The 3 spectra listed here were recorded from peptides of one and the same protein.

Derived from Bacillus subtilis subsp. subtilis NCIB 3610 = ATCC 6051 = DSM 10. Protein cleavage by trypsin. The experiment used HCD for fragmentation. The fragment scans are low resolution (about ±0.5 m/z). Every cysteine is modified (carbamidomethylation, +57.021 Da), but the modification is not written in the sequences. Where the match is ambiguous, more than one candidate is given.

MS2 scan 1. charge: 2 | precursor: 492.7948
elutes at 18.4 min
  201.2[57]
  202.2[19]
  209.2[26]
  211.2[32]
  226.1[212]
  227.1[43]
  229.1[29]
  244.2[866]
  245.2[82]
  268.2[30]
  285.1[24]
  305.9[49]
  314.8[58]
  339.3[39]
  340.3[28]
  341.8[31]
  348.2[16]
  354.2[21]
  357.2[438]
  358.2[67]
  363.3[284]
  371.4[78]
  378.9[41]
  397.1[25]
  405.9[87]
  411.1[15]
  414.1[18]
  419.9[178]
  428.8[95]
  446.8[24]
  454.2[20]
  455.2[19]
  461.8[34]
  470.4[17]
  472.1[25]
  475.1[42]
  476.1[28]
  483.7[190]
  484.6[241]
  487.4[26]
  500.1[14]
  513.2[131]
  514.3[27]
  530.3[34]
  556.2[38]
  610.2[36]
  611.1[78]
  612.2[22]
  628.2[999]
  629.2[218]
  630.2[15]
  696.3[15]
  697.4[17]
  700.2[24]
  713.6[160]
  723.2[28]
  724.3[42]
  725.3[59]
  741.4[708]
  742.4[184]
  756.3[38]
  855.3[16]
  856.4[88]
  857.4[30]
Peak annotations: 244.2 = y2 +PK | 357.2 = y3 +L | 856.4 = y7 | 428.8 = y7^2+ | 285.1 = b2 +KR | 513.2 = b4 +EV | 628.2 = b5 +D | 741.4 = b6 +L | 226.1 = y2-H2O | 454.2 = y4-H2O | 268.2 = b2-NH3 | 610.2 = b5-H2O | 724.3 = b6-NH3 | 419.9 = b7^2+ or y7-H2O^2+ | 483.7 = p-H2O^2+ | 484.6 = p-NH3^2+ | 358.2 = y3 isotope | 514.3 = b4 isotope | 629.2 = b5 isotope | 742.4 = b6 isotope | 857.4 = y7 isotope
ID: KREVDLPK
Confidence: 0.99

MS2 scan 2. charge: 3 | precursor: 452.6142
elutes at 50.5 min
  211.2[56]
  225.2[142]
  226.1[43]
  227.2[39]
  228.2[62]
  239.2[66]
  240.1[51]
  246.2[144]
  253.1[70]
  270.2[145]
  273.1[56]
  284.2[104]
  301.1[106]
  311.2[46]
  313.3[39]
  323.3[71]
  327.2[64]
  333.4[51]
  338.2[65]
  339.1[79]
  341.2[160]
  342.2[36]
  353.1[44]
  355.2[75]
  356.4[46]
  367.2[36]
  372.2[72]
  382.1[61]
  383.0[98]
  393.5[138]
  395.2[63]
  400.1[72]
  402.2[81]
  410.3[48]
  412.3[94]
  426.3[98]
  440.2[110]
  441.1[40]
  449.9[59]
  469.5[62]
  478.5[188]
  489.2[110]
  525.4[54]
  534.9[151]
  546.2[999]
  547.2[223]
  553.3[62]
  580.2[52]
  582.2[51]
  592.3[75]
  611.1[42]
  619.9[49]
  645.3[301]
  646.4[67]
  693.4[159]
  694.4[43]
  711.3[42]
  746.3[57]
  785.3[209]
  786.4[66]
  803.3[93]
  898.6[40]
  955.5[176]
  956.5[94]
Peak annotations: 246.2 = y2 +VK | 402.2 = y4 +GV | 489.2 = y5 +S | 546.2 = y6 +G | 645.3 = y7 +V | 323.3 = y7^2+ | 746.3 = y8 +T | 803.3 = y9 +G | 270.2 = b3 +VGL | 383.0 = b4 +L | 440.2 = b5 +G | 553.3 = b6 +L | 711.3 = b8 +GT | 327.2 = y3-H2O | 785.3 = y9-H2O | 955.5 = y11-H2O | 534.9 = y12-H2O^2+ | 693.4 = b8-H2O | 441.1 = b5 isotope | 547.2 = y6 isotope | 646.4 = y7 isotope | 694.4 = b8-H2O isotope | 786.4 = y9-H2O isotope | 956.5 = y11-H2O isotope
ID: VGLLGLGTVGSGVVK
Confidence: 0.99

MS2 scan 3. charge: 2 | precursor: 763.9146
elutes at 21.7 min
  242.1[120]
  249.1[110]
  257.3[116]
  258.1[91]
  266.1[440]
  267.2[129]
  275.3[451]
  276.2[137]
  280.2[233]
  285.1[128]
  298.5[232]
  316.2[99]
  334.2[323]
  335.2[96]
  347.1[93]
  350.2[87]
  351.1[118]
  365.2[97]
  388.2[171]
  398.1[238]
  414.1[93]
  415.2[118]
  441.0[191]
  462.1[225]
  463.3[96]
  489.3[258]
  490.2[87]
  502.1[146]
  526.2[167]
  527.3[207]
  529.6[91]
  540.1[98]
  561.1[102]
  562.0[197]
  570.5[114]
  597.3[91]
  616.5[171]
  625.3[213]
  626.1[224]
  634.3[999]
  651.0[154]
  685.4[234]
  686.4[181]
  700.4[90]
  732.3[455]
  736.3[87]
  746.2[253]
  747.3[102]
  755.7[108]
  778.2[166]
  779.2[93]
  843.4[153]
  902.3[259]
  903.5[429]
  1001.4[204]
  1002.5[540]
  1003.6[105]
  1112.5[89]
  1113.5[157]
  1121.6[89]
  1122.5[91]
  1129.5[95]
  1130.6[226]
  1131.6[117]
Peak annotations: 275.3 = y2 +KK | 388.2 = y3 +I | 489.3 = y4 +T | 685.4 = y6 +PV | 902.3 = y8 +GC | 1001.4 = y9 +V | 1129.5 = y10 +Q | 634.3 = y11^2+ +H | 398.1 = b3 +LM[+15.9949]H | 526.2 = b4 +Q | 625.3 = b5 +V | 334.2 = y6-H2O^2+ | 1122.5 = b10-NH3 | 597.3 = a5 | 490.2 = y4 isotope
ID: LM[+15.9949]HQVGCPVTIKK
Confidence: 0.99

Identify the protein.
Homoserine dehydrogenase (hom, P19582).

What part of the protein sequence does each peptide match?
VGLLGLGTVGSGVVK (6-20), LMHQVGCPVTIKK (29-41), KREVDLPK (50-57).

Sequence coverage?
Residues covered: 36; residues in the protein: 433; coverage: 8%.